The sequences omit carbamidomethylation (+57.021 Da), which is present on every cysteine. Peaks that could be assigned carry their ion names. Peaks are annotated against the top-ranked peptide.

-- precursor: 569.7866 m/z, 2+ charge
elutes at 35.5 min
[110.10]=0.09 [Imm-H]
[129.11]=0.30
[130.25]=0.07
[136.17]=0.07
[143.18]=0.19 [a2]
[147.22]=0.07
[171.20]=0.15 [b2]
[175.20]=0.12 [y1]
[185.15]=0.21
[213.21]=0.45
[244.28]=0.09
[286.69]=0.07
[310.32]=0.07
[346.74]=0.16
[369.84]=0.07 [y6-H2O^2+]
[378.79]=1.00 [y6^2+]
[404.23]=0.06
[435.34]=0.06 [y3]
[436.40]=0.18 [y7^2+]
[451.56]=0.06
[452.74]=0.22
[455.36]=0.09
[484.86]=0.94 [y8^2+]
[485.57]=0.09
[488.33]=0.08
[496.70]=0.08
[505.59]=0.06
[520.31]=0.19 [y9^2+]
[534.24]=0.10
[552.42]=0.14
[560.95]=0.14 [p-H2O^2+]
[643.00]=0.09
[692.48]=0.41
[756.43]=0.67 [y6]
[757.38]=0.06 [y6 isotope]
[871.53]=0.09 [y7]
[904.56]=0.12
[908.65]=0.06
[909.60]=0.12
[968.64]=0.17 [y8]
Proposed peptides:
  VAPDPSHLM[Oxidation]R	firm, 99%
Modified residues: oxidation on M9 | Elemental formula: C48H79N15O15S | Calculated mass: 1137.5601 Da | Matched intensity: 55% | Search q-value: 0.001 | Neutral mass: 1137.559 Da | Residues the ladder does not order: P5-H7, L8-M9

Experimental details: Peptides were generated by digestion with trypsin. The instrument used was Orbitrap Fusion Lumos. Fragments were measured at unit resolution, so match them within 0.5 m/z.